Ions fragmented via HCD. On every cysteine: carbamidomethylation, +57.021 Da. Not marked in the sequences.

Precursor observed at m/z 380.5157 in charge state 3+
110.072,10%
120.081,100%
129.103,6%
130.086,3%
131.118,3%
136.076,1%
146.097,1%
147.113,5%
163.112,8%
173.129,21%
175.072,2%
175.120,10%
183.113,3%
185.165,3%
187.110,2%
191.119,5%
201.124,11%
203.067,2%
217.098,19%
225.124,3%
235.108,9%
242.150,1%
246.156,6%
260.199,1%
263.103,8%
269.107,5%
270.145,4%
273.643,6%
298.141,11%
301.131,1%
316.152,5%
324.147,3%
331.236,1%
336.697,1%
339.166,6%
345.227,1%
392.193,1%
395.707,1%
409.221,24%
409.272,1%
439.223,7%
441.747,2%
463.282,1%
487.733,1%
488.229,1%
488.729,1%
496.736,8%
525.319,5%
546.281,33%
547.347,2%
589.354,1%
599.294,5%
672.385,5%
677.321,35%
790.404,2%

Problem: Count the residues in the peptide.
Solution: 9 residues.

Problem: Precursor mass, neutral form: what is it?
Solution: Subtract 1.00728 from the m/z and multiply the result by 3: 1138.525 Da.

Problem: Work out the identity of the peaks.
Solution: 110.072 = imm(H), 120.081 = imm(F), 136.076 = imm(Y), 173.129 = int SI-CO, 175.072 = int DS-CO, 175.120 = y1+, 183.113 = int SI-H2O, 201.124 = int SI, 203.067 = int DS, 235.108 = a2+, 246.156 = y2+, 263.103 = b2+, 269.107 = int MH, 273.643 = y4++, 298.141 = int DSI-H2O, 301.131 = int HY, 316.152 = int DSI, 339.166 = y5++, 392.193 = y3-NH3+, 395.707 = y6++, 409.221 = y3+, 439.223 = y7++, 487.733 = y8-H2O++, 496.736 = y8++, 546.281 = y4+, 677.321 = y5+, 790.404 = y6+

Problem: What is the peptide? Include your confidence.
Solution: FDSIMHYAR (99%)

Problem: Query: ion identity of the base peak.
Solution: The ion observed at m/z 120.081 is imm(F). It represents the immonium ion of phenylalanine.

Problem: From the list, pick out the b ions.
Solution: b2.

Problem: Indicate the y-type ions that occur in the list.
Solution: y1, y2, y3, y4, y5, y6, y7 and y8.

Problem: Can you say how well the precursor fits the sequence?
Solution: That is an error of +2.0 ppm, since the calculated m/z is 380.5149.